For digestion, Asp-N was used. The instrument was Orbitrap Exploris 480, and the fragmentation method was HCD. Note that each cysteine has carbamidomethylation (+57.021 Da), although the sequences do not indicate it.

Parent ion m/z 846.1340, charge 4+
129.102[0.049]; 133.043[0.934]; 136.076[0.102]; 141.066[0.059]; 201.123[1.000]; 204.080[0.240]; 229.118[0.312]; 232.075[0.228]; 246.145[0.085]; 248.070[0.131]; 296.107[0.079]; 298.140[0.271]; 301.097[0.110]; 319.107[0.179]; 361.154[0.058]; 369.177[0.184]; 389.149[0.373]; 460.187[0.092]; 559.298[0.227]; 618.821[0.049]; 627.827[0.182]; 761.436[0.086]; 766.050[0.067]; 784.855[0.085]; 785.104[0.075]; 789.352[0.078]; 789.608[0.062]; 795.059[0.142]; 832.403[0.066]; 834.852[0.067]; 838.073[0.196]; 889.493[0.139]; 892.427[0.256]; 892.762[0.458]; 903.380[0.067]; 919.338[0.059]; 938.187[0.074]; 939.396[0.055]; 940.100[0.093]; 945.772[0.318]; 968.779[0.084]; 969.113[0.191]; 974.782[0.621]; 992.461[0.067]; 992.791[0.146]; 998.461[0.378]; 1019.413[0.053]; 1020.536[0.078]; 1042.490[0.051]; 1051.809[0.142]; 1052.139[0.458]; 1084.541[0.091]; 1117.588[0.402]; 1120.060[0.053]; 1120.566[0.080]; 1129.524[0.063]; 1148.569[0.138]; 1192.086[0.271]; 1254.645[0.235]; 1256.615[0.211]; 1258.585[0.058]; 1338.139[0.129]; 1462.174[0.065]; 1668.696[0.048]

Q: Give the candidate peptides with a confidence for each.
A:
* DLCASCYESGATTTRHTTDHPMQCILTRV (very high)

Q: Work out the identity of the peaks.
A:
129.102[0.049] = unassigned; 133.043[0.934] = C(cam) immonium; 136.076[0.102] = Y immonium; 141.066[0.059] = unassigned; 201.123[1.000] = a2; 204.080[0.240] = CA-CO internal; 229.118[0.312] = b2; 232.075[0.228] = CA internal; 246.145[0.085] = unassigned; 248.070[0.131] = SC internal; 296.107[0.079] = unassigned; 298.140[0.271] = unassigned; 301.097[0.110] = CAS-H2O internal; 319.107[0.179] = CAS internal; 361.154[0.058] = a3; 369.177[0.184] = unassigned; 389.149[0.373] = b3; 460.187[0.092] = b4; 559.298[0.227] = y9^2; 618.821[0.049] = y10-H2O^2; 627.827[0.182] = y10^2; 761.436[0.086] = y6; 766.050[0.067] = y20^3; 784.855[0.085] = unassigned; 785.104[0.075] = unassigned; 789.352[0.078] = unassigned; 789.608[0.062] = unassigned; 795.059[0.142] = y21^3; 832.403[0.066] = unassigned; 834.852[0.067] = unassigned; 838.073[0.196] = y22^3; 889.493[0.139] = y7; 892.427[0.256] = y23^3; 892.762[0.458] = y23^3 13C; 903.380[0.067] = unassigned; 919.338[0.059] = unassigned; 938.187[0.074] = unassigned; 939.396[0.055] = unassigned; 940.100[0.093] = unassigned; 945.772[0.318] = y24^3; 968.779[0.084] = unassigned; 969.113[0.191] = unassigned; 974.782[0.621] = y25^3; 992.461[0.067] = unassigned; 992.791[0.146] = unassigned; 998.461[0.378] = y26^3; 1019.413[0.053] = unassigned; 1020.536[0.078] = y8; 1042.490[0.051] = unassigned; 1051.809[0.142] = y27^3; 1052.139[0.458] = y27^3 13C; 1084.541[0.091] = y18^2; 1117.588[0.402] = y9; 1120.060[0.053] = y19^2; 1120.566[0.080] = y19^2 13C; 1129.524[0.063] = unassigned; 1148.569[0.138] = y20^2; 1192.086[0.271] = y21^2; 1254.645[0.235] = y10; 1256.615[0.211] = y22^2; 1258.585[0.058] = unassigned; 1338.139[0.129] = y23^2; 1462.174[0.065] = unassigned; 1668.696[0.048] = unassigned